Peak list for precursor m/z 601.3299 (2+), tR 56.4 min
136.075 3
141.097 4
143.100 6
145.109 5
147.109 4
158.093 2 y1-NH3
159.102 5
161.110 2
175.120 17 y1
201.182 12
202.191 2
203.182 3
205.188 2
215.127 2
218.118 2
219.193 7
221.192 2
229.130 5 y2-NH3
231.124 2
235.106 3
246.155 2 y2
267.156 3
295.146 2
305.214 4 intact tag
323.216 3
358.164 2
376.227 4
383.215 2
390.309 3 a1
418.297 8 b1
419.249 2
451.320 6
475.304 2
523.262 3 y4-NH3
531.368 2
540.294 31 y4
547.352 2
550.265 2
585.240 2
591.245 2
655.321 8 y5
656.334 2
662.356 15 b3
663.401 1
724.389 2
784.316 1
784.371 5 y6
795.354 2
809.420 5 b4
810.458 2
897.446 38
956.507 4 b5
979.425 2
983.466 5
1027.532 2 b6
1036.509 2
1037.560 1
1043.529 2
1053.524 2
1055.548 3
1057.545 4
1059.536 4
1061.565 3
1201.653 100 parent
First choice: [+304.2054]-LEDFFAR (99%)
Error: +0.6 ppm
Backbone bonds with an ion: 6 of 6
Precursor neutral mass: 1200.645 Da
Residues whose order the peaks leave open: none

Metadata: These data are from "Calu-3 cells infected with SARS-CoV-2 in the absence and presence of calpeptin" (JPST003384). The specimen is from Homo sapiens. The sample: strain: Calu-3; material: cells. The proteins underwent trypsin digestion. The measurements were made on TripleTOF 5600.